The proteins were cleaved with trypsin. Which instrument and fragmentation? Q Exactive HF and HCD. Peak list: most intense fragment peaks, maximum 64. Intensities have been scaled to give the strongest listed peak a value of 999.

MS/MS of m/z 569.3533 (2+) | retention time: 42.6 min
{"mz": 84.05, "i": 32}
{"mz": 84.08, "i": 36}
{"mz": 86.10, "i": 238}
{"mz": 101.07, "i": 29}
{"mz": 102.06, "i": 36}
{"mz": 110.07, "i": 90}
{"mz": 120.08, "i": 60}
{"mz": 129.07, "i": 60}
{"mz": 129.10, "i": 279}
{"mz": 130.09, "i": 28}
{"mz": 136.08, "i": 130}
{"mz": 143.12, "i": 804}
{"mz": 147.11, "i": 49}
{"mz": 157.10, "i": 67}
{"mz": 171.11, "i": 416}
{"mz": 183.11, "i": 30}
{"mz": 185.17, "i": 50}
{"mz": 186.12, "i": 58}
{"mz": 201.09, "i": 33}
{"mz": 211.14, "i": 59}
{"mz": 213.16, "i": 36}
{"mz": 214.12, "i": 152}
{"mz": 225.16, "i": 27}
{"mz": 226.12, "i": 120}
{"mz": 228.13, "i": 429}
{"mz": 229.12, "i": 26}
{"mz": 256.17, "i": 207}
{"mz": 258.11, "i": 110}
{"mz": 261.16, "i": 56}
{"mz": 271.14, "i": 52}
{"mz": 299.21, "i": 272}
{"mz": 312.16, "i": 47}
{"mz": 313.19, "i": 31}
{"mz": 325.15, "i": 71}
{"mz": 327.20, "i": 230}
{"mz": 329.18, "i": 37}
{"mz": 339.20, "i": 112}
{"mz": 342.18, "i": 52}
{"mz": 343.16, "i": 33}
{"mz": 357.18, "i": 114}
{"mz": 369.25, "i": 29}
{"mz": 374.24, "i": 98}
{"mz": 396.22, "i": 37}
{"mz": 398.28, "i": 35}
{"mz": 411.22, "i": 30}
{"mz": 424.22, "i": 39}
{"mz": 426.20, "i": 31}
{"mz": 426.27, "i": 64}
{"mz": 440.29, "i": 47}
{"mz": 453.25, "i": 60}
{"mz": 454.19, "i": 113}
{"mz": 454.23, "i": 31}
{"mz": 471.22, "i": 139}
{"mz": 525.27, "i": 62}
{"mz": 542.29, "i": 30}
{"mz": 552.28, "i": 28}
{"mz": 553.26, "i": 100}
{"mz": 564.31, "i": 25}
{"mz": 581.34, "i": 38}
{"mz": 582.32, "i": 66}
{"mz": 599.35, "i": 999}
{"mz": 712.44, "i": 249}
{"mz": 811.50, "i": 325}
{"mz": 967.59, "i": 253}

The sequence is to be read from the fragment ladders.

The precursor ion (m/z 569.3533, charge 2+) has a neutral mass of 1136.692 Da.

We read the y series from the C-terminus, starting from water plus a proton (19.018):
y1 147.11: +128.09 = K
y2 261.16: +114.05 = N
y3 374.24: +113.08 = L/I
y5 599.35: +225.11 = a gap (could be P + Q, in either order)
y6 712.44: +113.09 = L/I
y7 811.50: +99.06 = V
y? 967.59: +156.09 = a gap (could be R, or G + V, in either order)
Gap between the last y ion and the whole peptide (MH+): 170.11 = a gap (could be A + V, or G + L/I, in either order)

b series from the N-terminal end, starting value H+ (1.007):
b2 171.11: +170.10 = a gap (could be A + V, or G + L/I, in either order)
b3 228.13: +57.02 = G
b4 327.20: +99.07 = V
b5 426.27: +99.07 = V

Reading, N- to C-terminus: <170.10>GVVL<225.11>LNK (unresolved stretches are given as masses). L is written for L/I.

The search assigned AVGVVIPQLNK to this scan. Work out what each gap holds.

170.10 Da is AV, whose residues add up to 170.106.
225.11 Da is PQ, whose residues add up to 225.111.
Whole peptide: calculated 1136.692 Da, measured 1136.692.

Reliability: confident
Matched peaks: 84.05 [Q-NH3 immonium]; 84.08 [K-NH3 immonium]; 86.10 [L/I immonium]; 101.07 [Q immonium]; 129.10 [y1-H2O]; 130.09 [y1-NH3]; 143.12 [a2]; 147.11 [y1]; 157.10 [internal VG]; 171.11 [b2]; 185.17 [internal VI-CO]; 211.14 [internal IP]; 213.16 [internal VI]; 226.12 [internal PQ]; 228.13 [b3]; 256.17 [internal VGV]; 261.16 [y2]; 299.21 [a4]; 327.20 [b4]; 339.20 [internal IPQ]; 369.25 [internal GVVI]; 374.24 [y3]; 398.28 [a5]; 426.27 [b5]; 453.25 [internal PQLN]; 582.32 [y5-NH3]; 599.35 [y5]; 712.44 [y6]; 811.50 [y7]; 967.59 [y9]